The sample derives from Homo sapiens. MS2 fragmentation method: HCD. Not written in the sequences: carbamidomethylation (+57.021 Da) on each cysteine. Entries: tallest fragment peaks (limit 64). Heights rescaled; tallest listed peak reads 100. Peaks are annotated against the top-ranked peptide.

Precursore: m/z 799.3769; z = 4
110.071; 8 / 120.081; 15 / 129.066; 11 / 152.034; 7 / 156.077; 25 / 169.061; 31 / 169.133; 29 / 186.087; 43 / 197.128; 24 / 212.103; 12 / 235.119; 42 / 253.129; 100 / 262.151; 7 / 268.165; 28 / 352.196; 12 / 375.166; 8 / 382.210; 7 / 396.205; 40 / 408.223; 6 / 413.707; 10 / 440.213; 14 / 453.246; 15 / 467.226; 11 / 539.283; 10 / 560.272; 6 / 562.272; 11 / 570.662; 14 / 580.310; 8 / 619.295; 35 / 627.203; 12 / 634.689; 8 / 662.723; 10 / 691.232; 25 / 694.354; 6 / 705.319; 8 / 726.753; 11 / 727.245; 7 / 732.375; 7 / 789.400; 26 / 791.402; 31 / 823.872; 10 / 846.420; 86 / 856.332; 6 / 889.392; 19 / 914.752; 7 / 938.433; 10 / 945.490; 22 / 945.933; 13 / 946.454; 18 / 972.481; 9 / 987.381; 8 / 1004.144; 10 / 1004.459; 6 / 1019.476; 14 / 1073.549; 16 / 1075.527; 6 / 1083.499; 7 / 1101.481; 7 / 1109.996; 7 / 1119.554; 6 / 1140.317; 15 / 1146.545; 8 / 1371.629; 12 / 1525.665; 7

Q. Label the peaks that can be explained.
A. y2 = 253.129 | b2 = 186.087 | y2-H2O = 235.119 | y7^2 = 396.205 | y7 = 791.402 | b2-NH3 = 169.061 | int PV-CO = 169.133 | int PVA = 268.165 | y1 = 156.077 | int PV = 197.128 | y15^2 = 889.392 | b5 = 453.246 | imm. F = 120.081 | y17^2 = 1019.476 | int PNLD = 440.213 | y16^2 = 945.933 | y3 = 352.196 | int PN = 212.103 | y23^2 = 1371.629 | y4 = 467.226 | y24^3 = 938.433 | y14^2 = 823.872 | int PNLDV = 539.283 | y5 = 580.310 | y10 = 1146.545 | imm. H = 110.071 | int PYNTTQ = 705.319 | int PYN = 375.166 | y18^2 = 1083.499 | b4 = 382.210 | y23^3 = 914.752 | y6 = 694.354

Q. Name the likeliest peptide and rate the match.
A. GQPVAPYNTTQFLMNDRDPEEPNLDVPH [0.99]

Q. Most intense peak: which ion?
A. m/z 253.129 is assigned as y2, that is, the last 2 residues (PH), charge 1+.

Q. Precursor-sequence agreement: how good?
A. By calculation the m/z is 799.3766, which means an error of +0.3 ppm.

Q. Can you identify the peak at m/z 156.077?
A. At m/z 156.077 the ion is y1, which denotes the last residue (H), charge 1+.